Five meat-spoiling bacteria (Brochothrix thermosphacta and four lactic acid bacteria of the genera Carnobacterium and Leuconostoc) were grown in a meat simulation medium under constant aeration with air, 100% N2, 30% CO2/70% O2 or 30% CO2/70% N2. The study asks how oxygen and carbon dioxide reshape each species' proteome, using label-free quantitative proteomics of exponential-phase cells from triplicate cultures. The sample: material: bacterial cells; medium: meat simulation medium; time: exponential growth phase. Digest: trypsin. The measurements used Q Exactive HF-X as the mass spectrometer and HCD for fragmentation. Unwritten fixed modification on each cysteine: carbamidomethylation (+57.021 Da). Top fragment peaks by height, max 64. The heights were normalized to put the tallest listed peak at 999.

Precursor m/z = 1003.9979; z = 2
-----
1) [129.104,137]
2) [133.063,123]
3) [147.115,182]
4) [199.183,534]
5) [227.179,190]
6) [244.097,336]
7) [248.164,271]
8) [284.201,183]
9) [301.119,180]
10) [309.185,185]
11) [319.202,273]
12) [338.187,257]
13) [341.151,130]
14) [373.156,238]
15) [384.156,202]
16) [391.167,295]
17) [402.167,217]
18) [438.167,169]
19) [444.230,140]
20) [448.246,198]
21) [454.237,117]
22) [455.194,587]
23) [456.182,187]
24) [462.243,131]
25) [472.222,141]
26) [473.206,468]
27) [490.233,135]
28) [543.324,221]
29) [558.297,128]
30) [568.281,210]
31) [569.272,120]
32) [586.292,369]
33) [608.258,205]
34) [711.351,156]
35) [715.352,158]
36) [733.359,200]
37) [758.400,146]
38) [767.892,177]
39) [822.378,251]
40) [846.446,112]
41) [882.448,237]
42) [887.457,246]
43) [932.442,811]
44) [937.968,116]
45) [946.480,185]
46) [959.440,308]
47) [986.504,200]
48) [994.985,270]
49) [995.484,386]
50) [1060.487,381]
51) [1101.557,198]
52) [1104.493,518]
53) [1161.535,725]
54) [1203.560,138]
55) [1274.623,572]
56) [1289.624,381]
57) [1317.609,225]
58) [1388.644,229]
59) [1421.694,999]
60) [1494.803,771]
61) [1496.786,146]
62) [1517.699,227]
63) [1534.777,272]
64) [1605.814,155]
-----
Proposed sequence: DQGTAIFLTTHNMEEATK [99%]
Molecular formula: C85H135N23O31S
Precursor error: +19.8 ppm
Explained intensity: 55%
Backbone bonds with an ion: 15 of 17
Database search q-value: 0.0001
Protein: ABC transporter ATP-binding protein (BTBSAS_90116, A0A1D2LPR8)
Position in protein: 181-198
Neutral mass: 2005.981 Da
Residues whose order the peaks leave open: N12-E14
Marked peaks:
ion	m/z
y1-H2O	129.104
y1	147.115
b2	244.097
y2	248.164
b3	301.119
y3	319.202
b4-H2O	384.156
b4	402.167
y4	448.246
b5-H2O	455.194
b5-NH3	456.182
b5	473.206
a6	558.297
b6-H2O	568.281
b6	586.292
y12^2+	711.351
b7-H2O	715.352
b7	733.359
y13^2+	767.892
y7	822.378
b8	846.446
y16^2+	882.448
y17-NH3^2+	937.968
y17^2+	946.480
y8	959.440
precursor-H2O^2+	994.985
precursor-NH3^2+	995.484
y9	1060.487
y10	1161.535
y11	1274.623
y12	1421.694
y13	1534.777
y14	1605.814